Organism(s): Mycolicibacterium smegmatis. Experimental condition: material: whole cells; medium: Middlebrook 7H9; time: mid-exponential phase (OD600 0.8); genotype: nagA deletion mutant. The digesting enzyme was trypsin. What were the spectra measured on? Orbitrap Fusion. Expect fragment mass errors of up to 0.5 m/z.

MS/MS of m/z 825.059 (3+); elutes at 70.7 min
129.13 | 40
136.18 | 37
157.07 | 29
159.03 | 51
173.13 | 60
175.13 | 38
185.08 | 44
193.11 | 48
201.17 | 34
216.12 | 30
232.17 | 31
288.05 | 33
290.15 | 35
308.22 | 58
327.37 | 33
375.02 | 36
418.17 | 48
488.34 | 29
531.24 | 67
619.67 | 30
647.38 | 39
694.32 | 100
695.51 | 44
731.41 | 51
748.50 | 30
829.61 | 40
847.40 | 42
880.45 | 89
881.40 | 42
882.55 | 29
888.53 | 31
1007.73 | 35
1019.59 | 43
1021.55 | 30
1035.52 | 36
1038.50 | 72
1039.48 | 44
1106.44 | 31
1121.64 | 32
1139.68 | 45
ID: VAHPEITVDGDEATGTWYLQDR
Probability: 99%
Chemical formula: C108H161N29O38
Share of listed intensity explained: 56%
Bond coverage: 13 of 21
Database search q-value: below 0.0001
Protein: SnoaL-like domain-containing protein (MSMEG_0636, A0QQ58)
Order not fixed by the main ion series: V1-H3, P4-I6, D9-G10, D11-A13, G15-T16
Identified fragments: 136.18 imm Y | 157.07 y1-H2O | 159.03 imm W | 175.13 y1 | 290.15 y2 | 308.22 b3 | 418.17 y3 | 531.24 y4 | 647.38 b6 | 694.32 y5 | 695.51 y5+i | 748.50 b7 | 847.40 b8 | 880.45 y6 | 881.40 y6+i | 1019.59 b10 | 1038.50 y8 | 1039.48 y8+i | 1139.68 y9